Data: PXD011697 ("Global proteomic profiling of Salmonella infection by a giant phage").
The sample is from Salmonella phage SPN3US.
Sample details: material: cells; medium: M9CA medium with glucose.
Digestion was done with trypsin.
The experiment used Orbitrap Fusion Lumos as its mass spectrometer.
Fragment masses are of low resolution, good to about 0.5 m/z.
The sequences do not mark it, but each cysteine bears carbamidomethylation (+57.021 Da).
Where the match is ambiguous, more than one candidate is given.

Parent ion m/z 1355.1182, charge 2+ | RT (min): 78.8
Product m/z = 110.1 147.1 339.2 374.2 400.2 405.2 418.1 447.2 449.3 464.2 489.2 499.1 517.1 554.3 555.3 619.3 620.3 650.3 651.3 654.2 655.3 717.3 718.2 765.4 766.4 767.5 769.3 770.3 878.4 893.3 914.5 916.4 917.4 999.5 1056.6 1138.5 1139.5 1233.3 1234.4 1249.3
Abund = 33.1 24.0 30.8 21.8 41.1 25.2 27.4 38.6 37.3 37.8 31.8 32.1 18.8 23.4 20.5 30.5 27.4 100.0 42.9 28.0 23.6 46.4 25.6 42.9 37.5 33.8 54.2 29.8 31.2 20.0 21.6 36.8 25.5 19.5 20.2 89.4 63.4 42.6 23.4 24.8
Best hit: NSDTVHDFTTDPIQPYIDGEW[Dioxidation]VK
Confidence in the match: 85%
Could also be: n/a
Modifications: dioxidation on W21
Monoisotopic mass: 2708.2242 Da
Error: -0.9 ppm
Intensity explained: 66%
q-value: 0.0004
Precursor neutral mass: 2708.222 Da
Residues whose order the peaks leave open: N1-T4, T9-D11, P12-Q14, P15-Y16, G19-E20, W21-V22
Explained peaks: 147.1 [y1] | 464.2 [y3] | 650.3 [y5] | 765.4 [y6] | 878.4 [y7] | 1138.5 [y9] | 418.1 [b4] | 517.1 [b5] | 654.2 [b6] | 769.3 [b7] | 916.4 [b8] | 1233.3 [b11] | 447.2 [y3-NH3] | 400.2 [b4-H2O] | 499.1 [b5-H2O] | 999.5 [b9-H2O] | 489.2 [a5] | 110.1 [H immonium] | 651.3 [y5 isotope] | 770.3 [b7 isotope] | 917.4 [b8 isotope] | 1139.5 [y9 isotope] | 1234.4 [b11 isotope]